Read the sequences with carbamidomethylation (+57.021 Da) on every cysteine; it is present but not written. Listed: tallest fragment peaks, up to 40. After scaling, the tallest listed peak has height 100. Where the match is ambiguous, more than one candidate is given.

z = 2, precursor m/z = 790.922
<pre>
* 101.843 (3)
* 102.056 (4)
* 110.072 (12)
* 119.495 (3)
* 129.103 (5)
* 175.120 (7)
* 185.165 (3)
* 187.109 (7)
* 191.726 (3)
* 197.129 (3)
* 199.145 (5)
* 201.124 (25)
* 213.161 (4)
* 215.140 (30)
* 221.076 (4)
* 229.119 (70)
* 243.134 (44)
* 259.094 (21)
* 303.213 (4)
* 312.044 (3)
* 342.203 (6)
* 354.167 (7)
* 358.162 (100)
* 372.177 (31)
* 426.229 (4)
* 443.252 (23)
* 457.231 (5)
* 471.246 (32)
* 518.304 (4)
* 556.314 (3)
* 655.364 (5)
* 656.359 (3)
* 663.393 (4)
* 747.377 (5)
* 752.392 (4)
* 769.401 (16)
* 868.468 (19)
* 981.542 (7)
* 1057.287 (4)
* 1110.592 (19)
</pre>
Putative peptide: LEEVELVNHNTKR
Probability correct: 0.99
PTMs: none
Elemental formula: C67H113N21O23
Matched intensity: 89%
Cleavages seen: 10 of 12
Species: Neurospora crassa
Peaks accounted for: 102.06 = E immonium; 110.07 = H immonium; 175.12 = y1; 185.17 = internal-LV-CO; 201.12 = internal-EV-CO; 213.16 = internal-LV; 215.14 = a2; 229.12 = internal-EV; 243.13 = b2; 259.09 = internal-EE; 303.21 = y2; 342.20 = internal-VEL; 354.17 = b3-H2O; 358.16 = internal-EEV; 372.18 = b3; 426.23 = y7-NH3 2+; 443.25 = a4; 471.25 = b4; 518.30 = y4; 655.36 = y5; 752.39 = y6-NH3; 769.40 = y6; 868.47 = y7; 981.54 = y8; 1110.59 = y9

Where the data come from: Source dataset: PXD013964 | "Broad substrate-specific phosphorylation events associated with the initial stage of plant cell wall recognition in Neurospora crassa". Taxonomy: Neurospora crassa. The digestion used trypsin. Spectrometer: Q Exactive.